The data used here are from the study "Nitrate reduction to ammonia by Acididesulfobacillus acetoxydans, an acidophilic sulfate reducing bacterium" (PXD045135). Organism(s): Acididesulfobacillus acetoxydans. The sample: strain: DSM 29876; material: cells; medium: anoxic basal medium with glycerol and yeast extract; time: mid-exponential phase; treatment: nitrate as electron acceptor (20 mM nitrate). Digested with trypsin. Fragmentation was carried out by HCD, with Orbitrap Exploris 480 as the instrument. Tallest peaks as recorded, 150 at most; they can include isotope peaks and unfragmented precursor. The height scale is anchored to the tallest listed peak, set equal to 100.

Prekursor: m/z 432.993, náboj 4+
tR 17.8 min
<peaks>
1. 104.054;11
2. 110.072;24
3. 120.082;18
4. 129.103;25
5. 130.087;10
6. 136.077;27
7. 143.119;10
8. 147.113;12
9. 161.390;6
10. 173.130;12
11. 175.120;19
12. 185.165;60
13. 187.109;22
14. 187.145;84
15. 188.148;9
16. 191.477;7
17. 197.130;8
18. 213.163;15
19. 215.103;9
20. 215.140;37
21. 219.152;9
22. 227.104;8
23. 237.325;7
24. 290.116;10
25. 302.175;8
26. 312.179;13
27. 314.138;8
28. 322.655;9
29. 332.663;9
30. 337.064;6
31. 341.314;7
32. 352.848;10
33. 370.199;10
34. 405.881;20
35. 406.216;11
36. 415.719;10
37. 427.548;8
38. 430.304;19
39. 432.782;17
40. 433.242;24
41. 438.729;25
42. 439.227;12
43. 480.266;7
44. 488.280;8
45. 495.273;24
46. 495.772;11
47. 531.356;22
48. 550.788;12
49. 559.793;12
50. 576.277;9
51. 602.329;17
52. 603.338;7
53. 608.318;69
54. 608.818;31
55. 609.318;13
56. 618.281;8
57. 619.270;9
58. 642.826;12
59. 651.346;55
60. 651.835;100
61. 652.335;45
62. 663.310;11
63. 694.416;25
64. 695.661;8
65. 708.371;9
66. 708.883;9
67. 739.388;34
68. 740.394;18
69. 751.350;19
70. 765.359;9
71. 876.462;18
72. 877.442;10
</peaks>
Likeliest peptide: VITLSPELHHEQIGR
Reliability: 0.99
Next best: none
Modifications: none | Chemical formula: C76H125N23O23 | Calculated monoisotopic mass: 1727.9319 Da | Explained intensity: 58% | Source protein: Collagenase-like protease (DEACI_0611, A0A8S0Y1U2) | Residues: 707-721 | Order not fixed by the main ion series: V1-I2, E11-G14
Annotated peaks:
175.120	y1
602.329	y5
739.388	y6
370.199	y6^2+
438.729	y7^2+
495.273	y8^2+
559.793	y9^2+
608.318	y10^2+
405.881	y10^3+
651.835	y11^2+
708.371	y12^2+
213.163	b2
550.788	y9-H2O^2+
642.826	y11-H2O^2+
185.165	a2
187.145	IT-CO internal
197.130	IT-H2O internal
215.140	IT internal
227.104	PE internal
302.175	TLS internal
314.138	SPE internal
110.072	immonium H
188.148	IT-CO internal iso1
406.216	y10^3+ iso1
439.227	y7^2+ iso1
495.772	y8^2+ iso1
603.338	y5 iso1
608.818	y10^2+ iso1
609.318	y10^2+ iso2
652.335	y11^2+ iso1
740.394	y6 iso1